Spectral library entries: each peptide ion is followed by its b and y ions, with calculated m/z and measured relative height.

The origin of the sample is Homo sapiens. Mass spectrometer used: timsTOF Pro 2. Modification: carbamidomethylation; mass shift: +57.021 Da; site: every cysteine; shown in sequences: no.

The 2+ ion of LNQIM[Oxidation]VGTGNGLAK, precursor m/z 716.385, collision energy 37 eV
331.234/36% y3
356.193/37% b3
469.277/51% b4
502.298/40% y5
559.320/41% y6
616.312/38% b5
660.367/50% y7
715.381/48% b6
717.389/100% y8
816.457/27% y9
963.493/44% y10
1044.514/30% b10
1076.577/42% y11
1204.635/34% y12

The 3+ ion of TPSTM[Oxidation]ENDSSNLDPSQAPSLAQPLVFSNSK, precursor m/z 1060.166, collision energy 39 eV
234.145/77% y2
435.220/62% y4
510.280/58% y9^2+
582.288/70% y5
663.265/59% b6
681.357/38% y6
694.383/100% y13^2+
729.901/56% y14^2+
777.308/53% b7
793.930/45% y15^2+
885.973/74% y17^2+
891.493/53% y8
892.335/60% b8
943.486/50% y18^2+
979.367/32% b9
1019.552/39% y9
1066.399/28% b10
1090.589/23% y10
1180.442/30% b11
1290.705/44% y12
1387.758/42% y13
1408.553/32% b13
1458.795/47% y14

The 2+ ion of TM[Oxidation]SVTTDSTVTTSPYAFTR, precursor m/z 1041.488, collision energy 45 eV
249.090/100% b2
336.122/46% b3
423.235/75% y3
435.191/48% b4
494.272/71% y4
536.238/56% b5
637.286/44% b6
752.313/76% b7
754.388/41% y6
839.345/51% b8
841.420/45% y7
940.393/27% b9
942.468/52% y8
1039.461/46% b10
1043.516/55% y9
1142.584/62% y10
1241.557/40% b12
1328.589/38% b13
1647.786/38% y15

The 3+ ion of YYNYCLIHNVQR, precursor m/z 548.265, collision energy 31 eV
303.178/16% y2
327.134/45% b2
383.720/32% y6^2+
402.246/50% y3
441.177/26% b3
516.289/29% y4
520.277/30% y8^2+
564.253/30% b8^2+
601.809/43% y9^2+
621.274/17% b9^2+
653.348/100% y5
658.830/45% y10^2+
740.362/21% y11^2+
766.432/34% y6
879.516/49% y7
1039.547/26% y8
1202.610/8% y9

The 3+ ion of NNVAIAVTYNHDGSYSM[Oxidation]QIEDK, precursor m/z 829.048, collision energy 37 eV
229.093/45% b2
328.162/59% b3
391.182/38% y3
399.199/100% b4
504.266/41% y4
512.283/43% b5
587.258/66% y10^2+
632.325/52% y5
682.388/20% b7
851.854/21% y14^2+
866.392/50% y7
902.378/75% y15^2+
951.912/34% y16^2+
987.431/48% y17^2+
1043.973/68% y18^2+
1047.981/41% b19^2+
1079.491/91% y19^2+
1129.026/34% y20^2+
1425.595/23% y12

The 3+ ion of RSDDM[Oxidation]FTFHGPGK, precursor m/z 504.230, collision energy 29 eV
248.137/62% y5^2+
301.187/48% y3
311.118/78% b5^2+
358.208/69% y4
445.730/100% y8^2+
474.194/90% b4
495.267/30% y5
577.240/55% b9^2+
605.751/47% b10^2+
621.230/39% b5
642.336/54% y6
677.790/60% y12^2+
682.788/64% b12^2+
743.383/37% y7
768.298/51% b6
890.452/4% y8
1267.541/11% y11

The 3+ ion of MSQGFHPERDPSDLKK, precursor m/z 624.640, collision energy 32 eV
388.292/88% y3
404.160/97% b4
551.228/45% b5
592.817/71% y10^2+
593.259/66% b10^2+
687.404/51% y6
763.392/90% y13^2+
799.357/61% b14^2+
827.421/43% y14^2+
870.937/100% y15^2+
1321.686/35% y11

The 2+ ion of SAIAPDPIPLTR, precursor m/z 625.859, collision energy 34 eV
272.160/24% b3
343.198/43% b4
389.251/41% y3
486.303/63% y4
599.388/22% y5
696.440/100% y6
765.414/23% b8
811.467/32% y7
908.520/98% y8
975.551/24% b10
979.557/38% y9
1092.641/31% y10

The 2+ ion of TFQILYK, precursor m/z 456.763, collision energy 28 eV
249.123/87% b2
377.182/37% b3
423.260/86% y3
536.344/100% y4
664.403/64% y5
766.413/12% b6
811.471/56% y6